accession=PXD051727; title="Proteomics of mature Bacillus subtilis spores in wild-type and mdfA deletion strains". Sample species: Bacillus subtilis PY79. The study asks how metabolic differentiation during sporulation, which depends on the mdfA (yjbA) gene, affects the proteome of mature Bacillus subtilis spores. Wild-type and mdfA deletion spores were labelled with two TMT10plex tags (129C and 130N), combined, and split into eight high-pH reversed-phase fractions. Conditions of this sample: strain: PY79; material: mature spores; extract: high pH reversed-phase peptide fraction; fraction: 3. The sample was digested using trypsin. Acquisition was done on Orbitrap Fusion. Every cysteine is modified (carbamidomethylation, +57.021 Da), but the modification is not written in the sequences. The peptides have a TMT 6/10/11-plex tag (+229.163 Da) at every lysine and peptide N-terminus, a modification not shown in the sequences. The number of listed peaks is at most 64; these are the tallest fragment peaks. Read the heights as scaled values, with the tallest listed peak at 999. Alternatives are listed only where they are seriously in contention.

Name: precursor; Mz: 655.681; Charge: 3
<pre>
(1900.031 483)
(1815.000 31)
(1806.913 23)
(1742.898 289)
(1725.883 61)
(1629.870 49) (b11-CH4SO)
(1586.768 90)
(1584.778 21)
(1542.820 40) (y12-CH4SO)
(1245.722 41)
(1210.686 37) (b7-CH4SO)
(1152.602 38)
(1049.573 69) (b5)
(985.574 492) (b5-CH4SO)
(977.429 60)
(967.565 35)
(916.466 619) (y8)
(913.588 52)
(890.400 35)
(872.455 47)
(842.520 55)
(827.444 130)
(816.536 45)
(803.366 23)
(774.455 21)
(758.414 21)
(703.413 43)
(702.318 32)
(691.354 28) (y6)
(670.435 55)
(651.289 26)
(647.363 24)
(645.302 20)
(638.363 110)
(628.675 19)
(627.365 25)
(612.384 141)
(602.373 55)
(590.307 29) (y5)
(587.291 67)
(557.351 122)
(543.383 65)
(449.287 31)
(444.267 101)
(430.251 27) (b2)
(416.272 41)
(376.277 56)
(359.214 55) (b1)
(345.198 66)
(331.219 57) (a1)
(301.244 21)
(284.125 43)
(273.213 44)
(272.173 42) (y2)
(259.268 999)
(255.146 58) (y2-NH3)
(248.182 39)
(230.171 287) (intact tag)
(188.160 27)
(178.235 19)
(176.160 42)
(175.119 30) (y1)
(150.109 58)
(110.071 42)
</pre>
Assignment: EAM[Oxidation]KDPQTFGNPR
Chance of being right: 99%
Elemental formula: C79[13C]8H139N21[15N]2O26S; Monoisotopic mass: 1964.0191 Da; Species: Bacillus subtilis; Precursor neutral mass: 1964.021 Da; Stretches of unproven order: M3-D5, P6-Q7, F9-N11